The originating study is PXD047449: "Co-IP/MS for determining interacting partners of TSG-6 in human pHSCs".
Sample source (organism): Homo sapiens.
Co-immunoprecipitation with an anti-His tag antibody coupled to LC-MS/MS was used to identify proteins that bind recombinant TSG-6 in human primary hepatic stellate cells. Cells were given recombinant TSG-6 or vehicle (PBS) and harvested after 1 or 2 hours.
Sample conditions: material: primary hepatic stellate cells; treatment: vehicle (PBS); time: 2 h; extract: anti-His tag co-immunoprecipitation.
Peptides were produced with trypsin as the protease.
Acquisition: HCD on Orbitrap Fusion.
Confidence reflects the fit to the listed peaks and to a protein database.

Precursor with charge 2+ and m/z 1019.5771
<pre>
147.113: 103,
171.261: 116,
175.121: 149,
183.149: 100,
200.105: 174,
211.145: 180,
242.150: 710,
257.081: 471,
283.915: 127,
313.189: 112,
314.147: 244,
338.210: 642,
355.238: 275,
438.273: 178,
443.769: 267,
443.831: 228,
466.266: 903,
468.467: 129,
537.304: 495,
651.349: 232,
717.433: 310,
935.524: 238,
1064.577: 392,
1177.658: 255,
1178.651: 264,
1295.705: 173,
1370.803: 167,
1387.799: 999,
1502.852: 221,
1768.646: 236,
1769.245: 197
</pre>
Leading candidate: (pyro)-QLLQANPILEAFGNAKTVK
Reliability: almost certain
Other contenders: n/a
PTMs: cyclisation to pyroglutamate on the N-terminus | Chemical formula: C93H152N24O27 | Calculated mass: 2037.1259 Da | Explained intensity: 73% | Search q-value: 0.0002 | Measured neutral mass: 2037.140 Da | Residues whose order the peaks leave open: Q1-L3, P7-I8, A11-F12, G13-V18
Peak labels: 1387.799 y13; 466.266 b4; 242.150 int LQ; 338.210 b3; 537.304 b5; 1064.577 y10; 717.433 y7; 355.238 int LLQ; 1178.651 y11 13C; 1177.658 y11; 314.147 int QAN; 935.524 y9; 651.349 b6; 211.145 int PI; 438.273 a4; 200.105 int QA; 313.189 int LQA; 147.113 y1; 183.149 int PI-CO